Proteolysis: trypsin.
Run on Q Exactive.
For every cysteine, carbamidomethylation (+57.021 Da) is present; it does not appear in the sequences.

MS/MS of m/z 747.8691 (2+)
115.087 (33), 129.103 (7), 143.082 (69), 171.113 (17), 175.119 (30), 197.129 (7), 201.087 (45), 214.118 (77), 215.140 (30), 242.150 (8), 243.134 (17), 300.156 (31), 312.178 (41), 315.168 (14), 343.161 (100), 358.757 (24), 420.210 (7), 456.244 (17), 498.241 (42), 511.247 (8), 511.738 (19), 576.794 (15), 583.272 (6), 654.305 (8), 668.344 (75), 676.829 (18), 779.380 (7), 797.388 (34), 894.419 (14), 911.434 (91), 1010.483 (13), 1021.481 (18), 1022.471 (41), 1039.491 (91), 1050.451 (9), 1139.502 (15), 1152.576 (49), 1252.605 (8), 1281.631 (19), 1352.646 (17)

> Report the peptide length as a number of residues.
Length: 13 residues.

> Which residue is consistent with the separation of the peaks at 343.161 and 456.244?
Subtraction gives 113.083, which matches the residue mass of leucine or isoleucine (L/I) (113.084).

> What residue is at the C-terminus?
R, that is, arginine.

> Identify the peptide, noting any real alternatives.
[Carbamyl]-VAEIQNEGLGEHR
Match probability: 90%

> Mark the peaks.
175.119: y1; 312.178: y2; 498.241: y4; 668.344: y6; 797.388: y7; 911.434: y8; 1039.491: y9; 1152.576: y10; 576.794: y10^2; 1281.631: y11; 1352.646: y12; 676.829: y12^2; 143.082: b1; 214.118: b2; 343.161: b3; 456.244: b4; 779.380: y7-H2O; 1021.481: y9-H2O; 1022.471: y9-NH3; 511.247: y9-H2O^2; 511.738: y9-NH3^2; 115.087: a1; 315.168: a3; 171.113: GL internal; 201.087: AE internal; 215.140: EI-CO internal; 242.150: IQ internal; 243.134: EI internal; 300.156: EGL internal

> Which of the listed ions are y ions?
y1, y2, y4, y6, y7, y8, y9, y10, y11 and y12.

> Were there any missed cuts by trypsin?
Zero.

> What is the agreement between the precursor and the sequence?
From the calculated m/z, 747.8684, an error of +0.9 ppm follows.